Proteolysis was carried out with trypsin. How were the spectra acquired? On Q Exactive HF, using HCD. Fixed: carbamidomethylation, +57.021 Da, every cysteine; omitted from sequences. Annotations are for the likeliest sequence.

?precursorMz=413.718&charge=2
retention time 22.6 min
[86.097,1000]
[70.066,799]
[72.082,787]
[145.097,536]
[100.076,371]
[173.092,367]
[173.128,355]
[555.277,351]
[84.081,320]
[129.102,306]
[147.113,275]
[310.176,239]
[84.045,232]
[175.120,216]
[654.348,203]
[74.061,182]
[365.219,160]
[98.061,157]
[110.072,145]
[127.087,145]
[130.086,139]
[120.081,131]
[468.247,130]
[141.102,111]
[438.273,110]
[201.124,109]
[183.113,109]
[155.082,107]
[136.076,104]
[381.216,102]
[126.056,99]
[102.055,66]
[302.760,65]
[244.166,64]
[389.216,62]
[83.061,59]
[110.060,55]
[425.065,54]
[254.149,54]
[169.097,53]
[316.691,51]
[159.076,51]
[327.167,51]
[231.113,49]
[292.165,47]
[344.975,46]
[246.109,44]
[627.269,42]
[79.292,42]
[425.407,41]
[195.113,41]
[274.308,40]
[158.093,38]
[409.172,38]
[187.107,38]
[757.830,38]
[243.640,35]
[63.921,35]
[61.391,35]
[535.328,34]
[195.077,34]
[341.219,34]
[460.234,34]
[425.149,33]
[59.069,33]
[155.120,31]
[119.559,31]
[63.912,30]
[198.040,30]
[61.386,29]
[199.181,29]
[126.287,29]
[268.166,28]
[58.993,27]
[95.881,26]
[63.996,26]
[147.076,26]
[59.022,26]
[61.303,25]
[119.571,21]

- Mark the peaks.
  y1 147.113; y2 310.176; y3 381.216; y4 468.247; y5 555.277; y6 654.348; b2 173.092; y1-H2O 129.102; y1-NH3 130.086; y2-H2O 292.165; b2-H2O 155.082; b3-H2O 254.149; a2 145.097; a3 244.166; internal SSA 246.109; internal SSAY 409.172; Imm-V 72.082; Imm-T 74.061; Imm-K-NH3 84.081; Imm-Y 136.076

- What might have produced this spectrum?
  ATVSSAYK
Chance of being right: 99%

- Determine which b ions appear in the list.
  b2.